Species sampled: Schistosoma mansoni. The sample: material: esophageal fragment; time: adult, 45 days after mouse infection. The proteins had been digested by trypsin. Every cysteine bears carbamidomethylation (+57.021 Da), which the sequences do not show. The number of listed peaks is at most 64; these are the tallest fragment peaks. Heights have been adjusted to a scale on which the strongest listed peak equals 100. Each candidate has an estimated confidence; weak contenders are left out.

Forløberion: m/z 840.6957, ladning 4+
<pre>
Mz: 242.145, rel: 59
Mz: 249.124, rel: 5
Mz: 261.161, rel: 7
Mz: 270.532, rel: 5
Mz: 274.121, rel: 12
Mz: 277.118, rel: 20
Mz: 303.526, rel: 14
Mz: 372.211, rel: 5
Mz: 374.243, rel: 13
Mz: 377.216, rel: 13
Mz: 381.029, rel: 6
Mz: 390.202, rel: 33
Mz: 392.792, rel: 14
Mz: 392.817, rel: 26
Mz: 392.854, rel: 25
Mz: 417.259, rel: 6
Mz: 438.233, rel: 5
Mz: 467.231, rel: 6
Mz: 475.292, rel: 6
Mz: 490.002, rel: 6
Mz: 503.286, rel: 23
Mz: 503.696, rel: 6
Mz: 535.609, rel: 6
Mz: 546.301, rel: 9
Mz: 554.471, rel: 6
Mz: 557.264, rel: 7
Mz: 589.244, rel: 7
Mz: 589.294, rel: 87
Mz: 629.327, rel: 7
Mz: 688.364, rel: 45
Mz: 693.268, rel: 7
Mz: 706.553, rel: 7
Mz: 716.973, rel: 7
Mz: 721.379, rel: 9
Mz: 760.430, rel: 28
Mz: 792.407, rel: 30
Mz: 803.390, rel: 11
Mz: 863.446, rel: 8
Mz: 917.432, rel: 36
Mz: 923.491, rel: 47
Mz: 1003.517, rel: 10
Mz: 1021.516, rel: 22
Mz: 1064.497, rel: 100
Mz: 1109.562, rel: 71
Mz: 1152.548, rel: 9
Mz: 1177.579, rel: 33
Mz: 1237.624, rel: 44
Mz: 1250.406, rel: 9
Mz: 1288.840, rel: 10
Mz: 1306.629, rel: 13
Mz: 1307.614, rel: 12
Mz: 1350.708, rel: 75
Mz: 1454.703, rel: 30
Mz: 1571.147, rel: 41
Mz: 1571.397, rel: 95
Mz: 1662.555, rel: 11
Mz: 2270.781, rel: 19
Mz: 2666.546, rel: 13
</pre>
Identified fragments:
417.259	y3
546.301	y4
760.430	y6
923.491	y7
1109.562	y8
1237.624	y9
1350.708	y10
863.446	b15 2+
372.211	y6-NH3 2+
1003.517	y16-NH3 2+
Putative IDs:
- LQITPAVRLDTETTWANVLQWYTIEKNR, 90%
Modifications: none
Chemical formula: C152H239N41O45
Calculated monoisotopic mass: 3358.7674 Da
Matched intensity: 23%
Stretches of unproven order: L1-W15, A16-V18, T23-I24, K26-R28
Probable second peptide in the scan: IIFELFNDVPDTTR [z=2] - b3 374.243, b4 503.286, y5 589.294, y6 688.364, y7 803.390, y8 917.432, y9 1064.497, y10 1177.579, y11 1306.629